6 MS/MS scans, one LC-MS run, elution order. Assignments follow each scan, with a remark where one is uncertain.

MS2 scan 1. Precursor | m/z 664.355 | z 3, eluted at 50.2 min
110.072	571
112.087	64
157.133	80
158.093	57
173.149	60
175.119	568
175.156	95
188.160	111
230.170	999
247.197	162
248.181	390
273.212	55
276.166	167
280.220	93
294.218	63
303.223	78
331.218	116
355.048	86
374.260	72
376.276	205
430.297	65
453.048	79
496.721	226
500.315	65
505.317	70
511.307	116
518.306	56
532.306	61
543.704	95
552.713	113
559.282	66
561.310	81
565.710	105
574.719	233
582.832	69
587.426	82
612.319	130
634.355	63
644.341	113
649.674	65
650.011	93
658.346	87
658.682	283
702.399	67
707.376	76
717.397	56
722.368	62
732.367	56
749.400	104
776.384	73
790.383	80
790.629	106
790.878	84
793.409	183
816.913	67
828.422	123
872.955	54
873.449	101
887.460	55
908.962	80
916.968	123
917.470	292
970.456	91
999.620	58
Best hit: no confident match
Neutral mass: 1990.043 Da

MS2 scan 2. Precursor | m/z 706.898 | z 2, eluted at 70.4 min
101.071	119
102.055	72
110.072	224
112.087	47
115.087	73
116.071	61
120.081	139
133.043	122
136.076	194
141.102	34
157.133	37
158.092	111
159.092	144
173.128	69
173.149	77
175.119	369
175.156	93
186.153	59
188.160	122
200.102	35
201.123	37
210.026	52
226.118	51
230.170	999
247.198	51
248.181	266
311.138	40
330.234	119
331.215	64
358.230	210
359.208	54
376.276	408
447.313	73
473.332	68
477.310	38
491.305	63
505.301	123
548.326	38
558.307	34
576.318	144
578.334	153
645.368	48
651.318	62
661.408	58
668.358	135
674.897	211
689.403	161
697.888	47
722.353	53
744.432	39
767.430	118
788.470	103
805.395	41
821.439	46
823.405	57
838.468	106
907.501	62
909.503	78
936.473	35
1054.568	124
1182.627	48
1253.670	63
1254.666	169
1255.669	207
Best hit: [TMT6plex]-QFYVAAQSIR at M+1 - very strong
Theoretical neutral mass: 1410.7822 Da
Matched intensity: 44%
Backbone bonds with an ion: 7 of 9
Species: Bos taurus
Neutral mass: 1411.781 Da (M+1 peak)
Residues the ladder does not order: Q7-I9
Ion assignments:
101.071	119	imm Q
102.055	72	none
110.072	224	none
112.087	47	imm R-NH3
115.087	73	none
116.071	61	none
120.081	139	imm F
133.043	122	none
136.076	194	imm Y
141.102	34	none
157.133	37	none
158.092	111	y1-NH3
159.092	144	none
173.128	69	none
173.149	77	none
175.119	369	y1
175.156	93	none
186.153	59	none
188.160	122	none
200.102	35	none
201.123	37	none
210.026	52	none
226.118	51	none
230.170	999	tag ion
247.198	51	none
248.181	266	none
311.138	40	none
330.234	119	a1
331.215	64	none
358.230	210	b1
359.208	54	none
376.276	408	none
447.313	73	none
473.332	68	none
477.310	38	none
491.305	63	none
505.301	123	b2
548.326	38	none
558.307	34	none
576.318	144	none
578.334	153	none
645.368	48	y6
651.318	62	none
661.408	58	none
668.358	135	b3
674.897	211	none
689.403	161	none
697.888	47	parent-NH3 2+
722.353	53	none
744.432	39	y7
767.430	118	b4
788.470	103	none
805.395	41	none
821.439	46	b5-NH3
823.405	57	none
838.468	106	b5
907.501	62	y8
909.503	78	b6
936.473	35	none
1054.568	124	y9
1182.627	48	none
1253.670	63	none
1254.666	169	none
1255.669	207	none

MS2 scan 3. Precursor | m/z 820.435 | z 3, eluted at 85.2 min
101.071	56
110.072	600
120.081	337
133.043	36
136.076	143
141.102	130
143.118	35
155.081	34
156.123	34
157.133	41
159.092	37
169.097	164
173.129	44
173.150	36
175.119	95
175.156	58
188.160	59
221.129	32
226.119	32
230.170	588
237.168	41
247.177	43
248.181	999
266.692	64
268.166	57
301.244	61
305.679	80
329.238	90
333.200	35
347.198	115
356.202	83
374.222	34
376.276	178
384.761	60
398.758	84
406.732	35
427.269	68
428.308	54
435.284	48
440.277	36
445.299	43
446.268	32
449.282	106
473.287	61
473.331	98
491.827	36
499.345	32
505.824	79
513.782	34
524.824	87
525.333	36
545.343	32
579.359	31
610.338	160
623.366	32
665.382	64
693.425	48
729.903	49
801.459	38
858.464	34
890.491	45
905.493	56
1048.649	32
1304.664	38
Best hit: [TMT6plex]-VVASGFDFAN[Deamidated]GISMSPDRK[TMT6plex] at M+2 - weak
Neutral mass: 2458.283 Da (M+2 peak)
Ion assignments:
101.071	56	none
110.072	600	none
120.081	337	imm F
133.043	36	none
136.076	143	none
141.102	130	none
143.118	35	none
155.081	34	none
156.123	34	none
157.133	41	none
159.092	37	none
169.097	164	none
173.129	44	none
173.150	36	none
175.119	95	none
175.156	58	none
188.160	59	none
221.129	32	none
226.119	32	none
230.170	588	tag ion
237.168	41	none
247.177	43	none
248.181	999	none
266.692	64	y2 2+
268.166	57	none
301.244	61	a1
305.679	80	none
329.238	90	b1
333.200	35	none
347.198	115	none
356.202	83	none
374.222	34	none
376.276	178	y1
384.761	60	none
398.758	84	none
406.732	35	none
427.269	68	none
428.308	54	b2
435.284	48	none
440.277	36	none
445.299	43	none
446.268	32	none
449.282	106	none
473.287	61	none
473.331	98	none
491.827	36	none
499.345	32	b3
505.824	79	none
513.782	34	none
524.824	87	none
525.333	36	none
545.343	32	none
579.359	31	none
610.338	160	y9 2+
623.366	32	none
665.382	64	none
693.425	48	none
729.903	49	none
801.459	38	none
858.464	34	none
890.491	45	none
905.493	56	b7
1048.649	32	none
1304.664	38	none

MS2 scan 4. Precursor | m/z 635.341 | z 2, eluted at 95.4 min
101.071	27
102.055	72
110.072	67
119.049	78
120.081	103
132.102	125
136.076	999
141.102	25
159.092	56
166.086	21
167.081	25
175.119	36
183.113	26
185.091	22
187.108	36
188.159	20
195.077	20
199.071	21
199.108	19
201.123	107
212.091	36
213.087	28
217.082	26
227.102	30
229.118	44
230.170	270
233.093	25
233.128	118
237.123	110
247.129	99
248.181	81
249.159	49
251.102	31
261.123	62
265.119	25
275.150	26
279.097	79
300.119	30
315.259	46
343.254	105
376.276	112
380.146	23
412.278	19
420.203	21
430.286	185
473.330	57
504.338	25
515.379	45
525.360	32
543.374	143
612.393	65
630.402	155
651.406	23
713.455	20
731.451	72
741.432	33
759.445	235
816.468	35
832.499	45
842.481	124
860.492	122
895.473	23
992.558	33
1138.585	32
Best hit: [TMT6plex]-LSISETYDL - very strong
Theoretical neutral mass: 1268.6703 Da
Matched intensity: 72%
Backbone bonds with an ion: 8 of 8
Species: Bos taurus
Neutral mass: 1268.667 Da
Cleavage: one end was not made by the enzyme
Residues the ladder does not order: none
Ion assignments:
101.071	27	none
102.055	72	imm E
110.072	67	none
119.049	78	none
120.081	103	none
132.102	125	y1
136.076	999	imm Y
141.102	25	none
159.092	56	none
166.086	21	none
167.081	25	none
175.119	36	none
183.113	26	int(SI-H2O)
185.091	22	none
187.108	36	none
188.159	20	none
195.077	20	none
199.071	21	int(SE-H2O)
199.108	19	none
201.123	107	int(SI)
212.091	36	none
213.087	28	none
217.082	26	int(SE)
227.102	30	none
229.118	44	y2-H2O
230.170	270	tag ion
233.093	25	none
233.128	118	none
237.123	110	int(TY-CO)
247.129	99	y2
248.181	81	none
249.159	49	none
251.102	31	int(YD-CO)
261.123	62	none
265.119	25	int(TY)
275.150	26	none
279.097	79	int(YD)
300.119	30	none
315.259	46	a1
343.254	105	b1
376.276	112	none
380.146	23	int(TYD)
412.278	19	b2-H2O
420.203	21	none
430.286	185	b2
473.330	57	none
504.338	25	none
515.379	45	a3
525.360	32	b3-H2O
543.374	143	b3
612.393	65	b4-H2O
630.402	155	b4
651.406	23	none
713.455	20	none
731.451	72	a5
741.432	33	b5-H2O
759.445	235	b5
816.468	35	none
832.499	45	a6
842.481	124	b6-H2O
860.492	122	b6
895.473	23	none
992.558	33	none
1138.585	32	b8

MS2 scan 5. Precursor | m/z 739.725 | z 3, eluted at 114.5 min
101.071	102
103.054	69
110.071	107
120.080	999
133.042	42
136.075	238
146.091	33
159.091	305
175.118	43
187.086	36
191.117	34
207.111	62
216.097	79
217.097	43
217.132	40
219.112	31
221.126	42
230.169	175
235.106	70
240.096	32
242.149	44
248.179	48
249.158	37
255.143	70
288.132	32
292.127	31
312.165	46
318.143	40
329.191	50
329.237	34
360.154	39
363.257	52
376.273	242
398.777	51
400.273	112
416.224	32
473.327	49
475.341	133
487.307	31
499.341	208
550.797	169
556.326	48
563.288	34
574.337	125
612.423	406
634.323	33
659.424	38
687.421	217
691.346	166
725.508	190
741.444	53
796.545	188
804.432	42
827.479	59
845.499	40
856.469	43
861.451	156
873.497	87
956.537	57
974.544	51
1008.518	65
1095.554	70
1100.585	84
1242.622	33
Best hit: [TMT6plex]-VASSLWTFSFGLGAFSGPR at M+1 - very strong
Theoretical neutral mass: 2215.1629 Da
Matched intensity: 55%
Backbone bonds with an ion: 17 of 18
Neutral mass: 2216.153 Da (M+1 peak)
Residues the ladder does not order: G17-P18
Ion assignments:
101.071	102	none
103.054	69	none
110.071	107	none
120.080	999	imm F
133.042	42	none
136.075	238	none
146.091	33	none
159.091	305	imm W
175.118	43	y1
187.086	36	none
191.117	34	int(AF-CO)
207.111	62	int(FS-CO)
216.097	79	none
217.097	43	int(FS-H2O)
217.132	40	none
219.112	31	int(AF)
221.126	42	none
230.169	175	tag ion
235.106	70	int(FS)
240.096	32	none
242.149	44	int(LGA)
248.179	48	none
249.158	37	none
255.143	70	y2-NH3
288.132	32	int(WT)
292.127	31	int(SFG)
312.165	46	y3-NH3
318.143	40	none
329.191	50	y3
329.237	34	b1
360.154	39	none
363.257	52	none
376.273	242	none
398.777	51	none
400.273	112	b2
416.224	32	y4
473.327	49	none
475.341	133	none
487.307	31	b3
499.341	208	none
550.797	169	none
556.326	48	b4-H2O
563.288	34	y5
574.337	125	b4
612.423	406	none
634.323	33	y6
659.424	38	a5
687.421	217	b5
691.346	166	y7
725.508	190	none
741.444	53	none
796.545	188	none
804.432	42	y8
827.479	59	none
845.499	40	a6
856.469	43	none
861.451	156	y9
873.497	87	b6
956.537	57	b7-H2O
974.544	51	b7
1008.518	65	y10
1095.554	70	y11
1100.585	84	none
1242.622	33	y12

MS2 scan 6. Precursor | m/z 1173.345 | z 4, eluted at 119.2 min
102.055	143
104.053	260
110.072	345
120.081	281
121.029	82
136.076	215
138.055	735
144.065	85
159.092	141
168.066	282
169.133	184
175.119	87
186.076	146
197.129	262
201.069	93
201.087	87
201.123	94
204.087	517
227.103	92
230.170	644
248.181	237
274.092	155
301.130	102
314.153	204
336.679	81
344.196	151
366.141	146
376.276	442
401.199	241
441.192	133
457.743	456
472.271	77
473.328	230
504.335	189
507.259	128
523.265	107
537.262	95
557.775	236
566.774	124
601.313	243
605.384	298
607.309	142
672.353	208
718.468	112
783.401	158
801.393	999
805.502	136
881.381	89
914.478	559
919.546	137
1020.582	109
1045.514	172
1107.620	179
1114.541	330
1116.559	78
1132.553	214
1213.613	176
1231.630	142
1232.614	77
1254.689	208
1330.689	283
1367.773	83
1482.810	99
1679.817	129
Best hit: [TMT6plex]-GNAEAELMSVVPVFYVYHYLEAGHNWDIFSTNSLTQK[TMT6plex] at M+2 - strong or [TMT6plex]-GNAEAELMSVVPVFYVYHYLEAGHN[Deamidated]WDIFSTNSLTQK[TMT6plex] at M+1 - very weak
Theoretical neutral mass: 4687.3463 Da
Matched intensity: 62%
Backbone bonds with an ion: 20 of 36
Species: Bos taurus
Neutral mass: 4689.351 Da (M+2 peak)
Residues the ladder does not order: G1-A3, P12-W26
Ion assignments for the leading candidate:
102.055	143	imm E
104.053	260	imm M
110.072	345	imm H
120.081	281	imm F
121.029	82	none
136.076	215	imm Y
138.055	735	none
144.065	85	none
159.092	141	imm W
168.066	282	none
169.133	184	int(VP-CO)
175.119	87	none
186.076	146	none
197.129	262	int(VP)
201.069	93	none
201.087	87	int(AE)
201.123	94	int(SL)
204.087	517	none
227.103	92	none
230.170	644	tag ion
248.181	237	none
274.092	155	none
301.130	102	int(YH)
314.153	204	none
336.679	81	none
344.196	151	int(PVF)
366.141	146	none
376.276	442	y1
401.199	241	none
441.192	133	none
457.743	456	none
472.271	77	b3
473.328	230	none
504.335	189	y2
507.259	128	int(PVFY)
523.265	107	none
537.262	95	none
557.775	236	none
566.774	124	none
601.313	243	b4
605.384	298	y3
607.309	142	none
672.353	208	b5
718.468	112	y4
783.401	158	none
801.393	999	b6
805.502	136	y5
881.381	89	none
914.478	559	b7
919.546	137	y6
1020.582	109	y7
1045.514	172	b8
1107.620	179	y8
1114.541	330	b9-H2O
1116.559	78	none
1132.553	214	b9
1213.613	176	b10-H2O
1231.630	142	b10
1232.614	77	none
1254.689	208	y9
1330.689	283	b11
1367.773	83	y10
1482.810	99	y11
1679.817	129	none

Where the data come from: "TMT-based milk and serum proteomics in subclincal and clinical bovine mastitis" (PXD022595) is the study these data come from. Sample organism: Bos taurus. Naturally occurring bovine mastitis was studied by quantifying milk and serum proteome changes in healthy cows, cows with subclinical mastitis and cows with clinical mastitis. Samples from individual cows were TMT sixplex labelled together with a pooled internal standard and analysed by shotgun LC-MS/MS; these runs are the serum sets. Experimental condition: material: serum. Digested with trypsin. Acquisition was done on Q Exactive.